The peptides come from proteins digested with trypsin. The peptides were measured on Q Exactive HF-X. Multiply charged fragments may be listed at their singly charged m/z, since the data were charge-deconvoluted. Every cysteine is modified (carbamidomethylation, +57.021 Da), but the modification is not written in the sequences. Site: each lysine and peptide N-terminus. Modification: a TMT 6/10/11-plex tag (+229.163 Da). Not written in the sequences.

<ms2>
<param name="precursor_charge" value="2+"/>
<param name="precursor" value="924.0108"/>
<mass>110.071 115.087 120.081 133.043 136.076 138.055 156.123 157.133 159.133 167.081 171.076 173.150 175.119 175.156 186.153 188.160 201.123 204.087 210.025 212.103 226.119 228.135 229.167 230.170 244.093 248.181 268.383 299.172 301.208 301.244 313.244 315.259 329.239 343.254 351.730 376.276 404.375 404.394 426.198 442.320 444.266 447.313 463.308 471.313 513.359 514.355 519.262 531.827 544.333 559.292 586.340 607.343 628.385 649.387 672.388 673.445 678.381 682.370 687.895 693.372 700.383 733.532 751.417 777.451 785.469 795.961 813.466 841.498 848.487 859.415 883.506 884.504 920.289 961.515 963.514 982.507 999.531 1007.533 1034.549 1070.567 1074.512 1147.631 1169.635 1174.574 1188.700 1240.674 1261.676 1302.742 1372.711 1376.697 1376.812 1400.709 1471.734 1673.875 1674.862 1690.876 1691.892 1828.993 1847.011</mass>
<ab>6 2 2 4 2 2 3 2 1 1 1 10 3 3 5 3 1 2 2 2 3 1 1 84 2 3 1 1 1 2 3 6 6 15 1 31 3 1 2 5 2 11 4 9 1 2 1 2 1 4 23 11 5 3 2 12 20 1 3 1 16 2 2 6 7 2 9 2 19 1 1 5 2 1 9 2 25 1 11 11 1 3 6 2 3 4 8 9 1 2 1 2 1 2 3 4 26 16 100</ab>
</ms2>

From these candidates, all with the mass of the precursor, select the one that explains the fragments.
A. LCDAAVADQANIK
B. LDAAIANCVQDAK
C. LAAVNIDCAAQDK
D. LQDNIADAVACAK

Answer: D (LQDNIADAVACAK). Looking at matched b and y ions, we get 3 for A, 5 for B, 3 for C and 23 for D.

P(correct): 0.99
Interpreted peaks:
m/z 133.043: imm(C(cam))
m/z 230.170: tag ion
m/z 299.172: int. NIA
m/z 315.259: a1
m/z 343.254: b1
m/z 376.276: y1
m/z 447.313: y2
m/z 471.313: b2
m/z 586.340: b3
m/z 607.343: y3
m/z 672.388: a4
m/z 678.381: y4
m/z 682.370: b4-H2O
m/z 700.383: b4
m/z 777.451: y5
m/z 785.469: a5
m/z 813.466: b5
m/z 848.487: y6
m/z 884.504: b6
m/z 963.514: y7
m/z 982.507: b7-NH3
m/z 999.531: b7
m/z 1034.549: y8
m/z 1070.567: b8
m/z 1147.631: y9
m/z 1169.635: b9
m/z 1240.674: b10
m/z 1261.676: y10
m/z 1372.711: a11
m/z 1376.697: y11
m/z 1400.709: b11
m/z 1471.734: b12
m/z 1847.011: precursor